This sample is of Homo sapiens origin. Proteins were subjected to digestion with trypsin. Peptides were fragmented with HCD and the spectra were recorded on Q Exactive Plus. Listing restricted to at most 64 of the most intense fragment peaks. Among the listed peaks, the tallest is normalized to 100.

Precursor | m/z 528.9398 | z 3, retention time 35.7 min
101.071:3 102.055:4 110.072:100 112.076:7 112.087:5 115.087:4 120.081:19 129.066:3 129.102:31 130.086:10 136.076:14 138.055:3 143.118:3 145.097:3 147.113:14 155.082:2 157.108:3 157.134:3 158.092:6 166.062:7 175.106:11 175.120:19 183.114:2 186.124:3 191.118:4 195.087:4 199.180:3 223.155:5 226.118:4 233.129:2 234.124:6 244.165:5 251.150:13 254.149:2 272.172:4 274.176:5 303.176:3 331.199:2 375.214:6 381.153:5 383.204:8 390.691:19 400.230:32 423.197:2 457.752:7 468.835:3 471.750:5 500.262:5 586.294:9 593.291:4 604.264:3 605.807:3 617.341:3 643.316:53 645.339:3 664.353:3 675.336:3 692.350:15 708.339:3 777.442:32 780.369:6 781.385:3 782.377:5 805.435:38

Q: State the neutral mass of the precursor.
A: First m/z − 1.00728, then × 3: 1583.798 Da.

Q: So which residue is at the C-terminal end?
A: R, that is, arginine.

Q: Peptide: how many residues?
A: It contains 15 residues.

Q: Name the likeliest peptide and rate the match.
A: {"AFRPYGLHGGEPGAR": "very strong, 99%"}

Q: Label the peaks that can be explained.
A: imm H at 110.072; y7 at 643.316; b7 at 805.435; a7 at 777.442; y4 at 400.230; y8²⁺ at 390.691; imm F at 120.081; y1 at 175.120; b6 at 692.350; imm Y at 136.076; LH internal at 251.150; y6 at 586.294; y4-NH3 at 383.204; y1-NH3 at 158.092; b3 at 375.214; y8 at 780.369; imm R-NH3 at 112.087; b9²⁺ at 500.262; HGGE internal at 381.153; b8²⁺ at 471.750; LH-CO internal at 223.155; HG internal at 195.087; imm E at 102.055; a2 at 191.118; b11²⁺ at 593.291; PGA internal at 226.118; GA-CO internal at 101.071; y12²⁺ at 605.807; a6 at 664.353; y3 at 303.176; y1-H2O at 157.108; GA internal at 129.066; PG internal at 155.082

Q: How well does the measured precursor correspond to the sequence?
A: We calculate m/z 528.9392, so the error is +1.2 ppm.

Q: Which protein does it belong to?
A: 5-oxoprolinase (OPLAH, O14841), residues 1200 to 1214.

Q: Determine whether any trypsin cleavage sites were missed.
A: Zero.

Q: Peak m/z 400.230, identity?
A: The identity of the m/z 400.230 peak is y4: the last 4 residues (PGAR), charge 1+.